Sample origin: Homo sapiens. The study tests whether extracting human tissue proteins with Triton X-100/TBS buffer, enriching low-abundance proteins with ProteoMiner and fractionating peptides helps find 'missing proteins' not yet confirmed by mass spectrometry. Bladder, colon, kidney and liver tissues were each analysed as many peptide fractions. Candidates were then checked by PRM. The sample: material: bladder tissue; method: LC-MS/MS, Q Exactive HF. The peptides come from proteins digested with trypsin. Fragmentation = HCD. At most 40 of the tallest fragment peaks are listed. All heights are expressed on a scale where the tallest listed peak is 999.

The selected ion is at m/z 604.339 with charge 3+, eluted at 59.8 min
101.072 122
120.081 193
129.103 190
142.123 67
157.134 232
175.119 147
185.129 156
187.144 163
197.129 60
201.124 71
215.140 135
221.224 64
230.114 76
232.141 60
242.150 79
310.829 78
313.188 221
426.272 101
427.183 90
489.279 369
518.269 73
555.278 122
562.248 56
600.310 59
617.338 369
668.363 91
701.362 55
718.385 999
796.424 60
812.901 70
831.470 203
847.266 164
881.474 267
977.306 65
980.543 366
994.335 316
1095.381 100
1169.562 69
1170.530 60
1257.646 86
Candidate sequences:
- ALQLKPDDVITQSNLR (0.99)
Elemental formula: C78H135N23O26
Backbone bonds with an ion: 10 of 15
Precursor neutral mass: 1809.995 Da
Residues the ladder does not order: A1-L2, P6-D8, S13-L15
Ion assignments: 101.072 [Imm-Q]; 157.134 [a2]; 175.119 [y1]; 185.129 [b2]; 187.144 [internal-IT-CO]; 197.129 [internal-IT-H2O]; 215.140 [internal-IT]; 230.114 [internal-TQ]; 242.150 [internal-LQ]; 313.188 [b3]; 426.272 [b4]; 427.183 [internal-PDDV]; 489.279 [y4]; 600.310 [y5-NH3]; 617.338 [y5]; 701.362 [y6-NH3]; 718.385 [y6]; 831.470 [y7]; 881.474 [b8]; 980.543 [b9]; 1257.646 [y11]